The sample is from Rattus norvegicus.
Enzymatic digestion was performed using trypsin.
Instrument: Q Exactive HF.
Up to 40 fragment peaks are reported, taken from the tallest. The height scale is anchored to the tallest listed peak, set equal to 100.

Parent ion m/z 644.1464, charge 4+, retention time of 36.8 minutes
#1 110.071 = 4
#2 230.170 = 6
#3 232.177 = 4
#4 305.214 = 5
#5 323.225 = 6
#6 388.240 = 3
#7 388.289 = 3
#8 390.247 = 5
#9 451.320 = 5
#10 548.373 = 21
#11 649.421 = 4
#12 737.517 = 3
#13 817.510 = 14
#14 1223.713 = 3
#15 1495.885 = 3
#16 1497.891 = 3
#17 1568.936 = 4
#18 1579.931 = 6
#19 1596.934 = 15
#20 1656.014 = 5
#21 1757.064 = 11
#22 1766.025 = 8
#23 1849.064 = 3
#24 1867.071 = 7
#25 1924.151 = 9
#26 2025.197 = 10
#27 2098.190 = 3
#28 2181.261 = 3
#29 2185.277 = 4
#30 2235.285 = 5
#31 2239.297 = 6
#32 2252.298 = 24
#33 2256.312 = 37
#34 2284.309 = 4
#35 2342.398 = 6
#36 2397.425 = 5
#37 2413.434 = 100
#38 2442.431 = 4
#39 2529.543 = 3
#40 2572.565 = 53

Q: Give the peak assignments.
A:
451.320 y1 +K[TMTpro]
548.373 y2 +P
649.421 y3 +T
817.510 y5 +PA
737.517 b1 +[TMTpro]-K[TMTpro]
1223.713 b5
1656.014 b6 +K[TMTpro]
1757.064 b7 +T
305.214 tag ion

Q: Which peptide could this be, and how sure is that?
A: [TMTpro]-K[TMTpro]VEEEK[TMTpro]TPATPK[TMTpro] (near certain, 99%)

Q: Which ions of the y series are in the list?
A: y1, y2, y3 and y5.

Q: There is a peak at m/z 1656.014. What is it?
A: It is b6 at m/z 1656.014: the first 6 residues (KVEEEK), charge 1+.

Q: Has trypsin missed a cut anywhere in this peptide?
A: Yes; the enzyme missed 2, after K1 and K6.